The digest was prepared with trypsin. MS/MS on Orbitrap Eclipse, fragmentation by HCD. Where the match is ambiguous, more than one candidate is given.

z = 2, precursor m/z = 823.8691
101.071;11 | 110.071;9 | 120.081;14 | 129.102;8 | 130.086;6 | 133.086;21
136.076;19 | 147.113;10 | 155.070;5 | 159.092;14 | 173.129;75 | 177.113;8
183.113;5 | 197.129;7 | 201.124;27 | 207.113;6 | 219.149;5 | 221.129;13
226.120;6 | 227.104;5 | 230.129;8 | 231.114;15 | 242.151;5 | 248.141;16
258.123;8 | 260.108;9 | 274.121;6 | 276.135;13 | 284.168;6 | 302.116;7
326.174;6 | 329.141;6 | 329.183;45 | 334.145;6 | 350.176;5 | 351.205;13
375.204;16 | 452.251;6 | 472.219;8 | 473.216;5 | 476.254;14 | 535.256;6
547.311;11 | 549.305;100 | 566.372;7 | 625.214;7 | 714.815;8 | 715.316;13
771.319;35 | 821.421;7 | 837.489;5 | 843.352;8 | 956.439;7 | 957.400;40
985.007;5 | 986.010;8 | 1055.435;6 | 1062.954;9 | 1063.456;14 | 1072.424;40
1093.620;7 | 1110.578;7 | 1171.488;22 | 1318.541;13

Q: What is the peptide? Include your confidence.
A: SIQFVDWC[Cysteinyl]PTGFK
Assignment confidence: 0.90

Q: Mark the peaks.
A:
101.071	Imm-Q
120.081	Imm-F
129.102	y1-18
130.086	y1-17
147.113	y1
159.092	Imm-W
173.129	a2
183.113	b2-18
201.124	b2
242.151	int. IQ
248.141	int. QF-28
274.121	int. DW-28
276.135	int. QF
302.116	int. DW
329.183	b3
351.205	y3
375.204	int. QFV
452.251	y4
476.254	b4
549.305	y5
714.815	y11-18^2
715.316	y11-18^2 isotope
771.319	y6
957.400	y7
1072.424	y8
1171.488	y9

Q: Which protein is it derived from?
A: Tubulin alpha-1B chain (TUBA1B, P68363), residues 340 to 352; it is shared, with other genes numbering 1.

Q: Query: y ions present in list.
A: y1, y3, y4, y5, y6, y7, y8 and y9.

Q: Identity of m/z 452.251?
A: At m/z 452.251 the ion is y4, which denotes the last 4 residues (TGFK), charge 1+.

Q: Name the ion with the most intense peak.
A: m/z 549.305 = y5; the last 5 residues (PTGFK), charge 1+.